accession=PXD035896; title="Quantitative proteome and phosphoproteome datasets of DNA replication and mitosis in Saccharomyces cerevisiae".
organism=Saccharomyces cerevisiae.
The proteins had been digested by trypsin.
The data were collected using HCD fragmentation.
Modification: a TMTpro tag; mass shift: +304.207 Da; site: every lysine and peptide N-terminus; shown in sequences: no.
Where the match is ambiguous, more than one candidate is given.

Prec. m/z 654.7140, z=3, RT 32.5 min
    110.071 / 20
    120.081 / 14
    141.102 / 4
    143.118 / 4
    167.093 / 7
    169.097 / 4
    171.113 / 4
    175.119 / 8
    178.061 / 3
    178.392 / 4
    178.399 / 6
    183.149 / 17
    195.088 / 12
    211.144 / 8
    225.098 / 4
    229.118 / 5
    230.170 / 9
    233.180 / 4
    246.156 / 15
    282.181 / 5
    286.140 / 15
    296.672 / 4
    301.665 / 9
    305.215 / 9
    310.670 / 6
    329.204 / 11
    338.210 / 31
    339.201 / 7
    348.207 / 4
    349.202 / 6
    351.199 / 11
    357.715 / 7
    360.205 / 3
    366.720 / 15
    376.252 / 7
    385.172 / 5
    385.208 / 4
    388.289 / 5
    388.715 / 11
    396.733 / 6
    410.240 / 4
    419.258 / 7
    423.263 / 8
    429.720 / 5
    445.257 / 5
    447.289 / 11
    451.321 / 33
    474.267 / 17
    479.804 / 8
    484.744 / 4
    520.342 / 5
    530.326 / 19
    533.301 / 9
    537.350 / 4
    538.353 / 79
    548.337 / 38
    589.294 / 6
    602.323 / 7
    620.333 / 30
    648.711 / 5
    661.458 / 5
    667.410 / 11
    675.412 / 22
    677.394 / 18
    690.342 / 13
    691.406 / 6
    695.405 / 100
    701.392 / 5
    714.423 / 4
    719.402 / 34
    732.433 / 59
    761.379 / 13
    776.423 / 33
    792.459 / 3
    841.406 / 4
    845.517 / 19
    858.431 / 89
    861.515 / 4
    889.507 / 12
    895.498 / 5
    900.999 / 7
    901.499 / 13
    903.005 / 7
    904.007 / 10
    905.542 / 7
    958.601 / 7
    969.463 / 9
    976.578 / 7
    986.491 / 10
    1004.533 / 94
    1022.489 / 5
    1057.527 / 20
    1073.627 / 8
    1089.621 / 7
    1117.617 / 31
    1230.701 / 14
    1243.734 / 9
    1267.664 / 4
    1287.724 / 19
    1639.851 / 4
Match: NNSVGLDLLGHSK
Match confidence: 99%
Monoisotopic mass: 1961.1191 Da
Precursor mass error: +0.5 ppm
Matched intensity: 52%
Protein: Transcriptional activator HAA1 (HAA1, Q12753)
Species: Saccharomyces cerevisiae
Measured neutral mass: 1961.120 Da
Residues whose order the peaks leave open: none
Peak labels:
451.32: y1
538.35: y2
675.41: y3
338.21: y3++
732.43: y4
366.72: y4++
845.52: y5
423.26: y5++
958.60: y6
479.80: y6++
1073.63: y7
1243.73: y9
419.26: b1
533.30: b2
620.33: b3
719.40: b4
776.42: b5
889.51: b6
1004.53: b7
1117.62: b8
1230.70: b9
1287.72: b10
520.34: y2-H2O
329.20: y3-H2O++
714.42: y4-H2O
357.72: y4-H2O++
602.32: b3-H2O
701.39: b4-H2O
691.41: a4
861.52: a6
1089.62: a8
648.71: prec-H2O+++
143.12: int. GL-CO
167.09: int. GH-CO
171.11: int. GL
195.09: int. GH
225.10: int. HS
229.12: int. LD
286.14: int. GLD
385.21: int. VGLD
110.07: imm H
305.22: tag ion